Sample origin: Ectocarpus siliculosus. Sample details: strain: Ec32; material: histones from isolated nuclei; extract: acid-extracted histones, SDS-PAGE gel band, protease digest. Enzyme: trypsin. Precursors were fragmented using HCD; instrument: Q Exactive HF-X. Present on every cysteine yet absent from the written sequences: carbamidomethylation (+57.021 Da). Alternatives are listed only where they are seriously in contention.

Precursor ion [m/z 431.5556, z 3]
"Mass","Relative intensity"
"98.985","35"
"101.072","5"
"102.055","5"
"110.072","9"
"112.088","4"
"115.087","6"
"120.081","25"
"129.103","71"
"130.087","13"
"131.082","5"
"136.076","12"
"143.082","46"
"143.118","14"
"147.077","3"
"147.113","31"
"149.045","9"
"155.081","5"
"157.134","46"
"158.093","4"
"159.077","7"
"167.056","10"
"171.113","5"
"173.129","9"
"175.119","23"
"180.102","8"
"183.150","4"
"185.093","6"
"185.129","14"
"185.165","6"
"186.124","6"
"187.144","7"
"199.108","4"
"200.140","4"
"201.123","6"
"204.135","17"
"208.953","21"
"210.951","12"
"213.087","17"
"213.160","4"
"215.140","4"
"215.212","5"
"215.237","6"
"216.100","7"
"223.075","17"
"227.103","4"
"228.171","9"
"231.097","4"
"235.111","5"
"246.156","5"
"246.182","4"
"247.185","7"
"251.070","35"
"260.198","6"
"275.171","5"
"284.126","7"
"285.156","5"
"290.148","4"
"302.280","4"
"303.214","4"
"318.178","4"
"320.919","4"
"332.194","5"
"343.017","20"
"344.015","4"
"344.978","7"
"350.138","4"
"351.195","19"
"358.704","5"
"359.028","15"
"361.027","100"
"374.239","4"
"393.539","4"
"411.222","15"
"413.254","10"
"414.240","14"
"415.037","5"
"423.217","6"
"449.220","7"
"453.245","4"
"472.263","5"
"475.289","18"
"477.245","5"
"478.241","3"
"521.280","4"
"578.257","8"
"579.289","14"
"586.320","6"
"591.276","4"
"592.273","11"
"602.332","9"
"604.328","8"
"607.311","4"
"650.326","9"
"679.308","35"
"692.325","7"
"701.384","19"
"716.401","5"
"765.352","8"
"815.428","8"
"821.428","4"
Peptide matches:
  SM[Dioxidation]VKNPETNLK [high]
Chemical formula: C53H93N15O20S
Theoretical neutral mass: 1291.6442 Da
Precursor error: +0.6 ppm
Bonds covered: 9 of 10
Source protein: Glyceraldehyde-3-phosphate dehydrogenase (GAP, D7FSU9)
Taxon: Ectocarpus siliculosus
Measured neutral mass: 1291.645 Da
Order taken from the database: S1-M2
Identified fragments: {"imm. E": 102.06, "y1-H2O": 129.10, "y1-NH3": 130.09, "y1": 147.11, "a2": 223.08, "b2": 251.07, "y2": 260.20, "b3": 350.14, "y6²⁺": 351.20, "y3": 374.24, "y8²⁺": 472.26, "y4": 475.29, "y5-H2O": 586.32, "b5": 592.27, "y5": 604.33, "y6": 701.38, "y7": 815.43}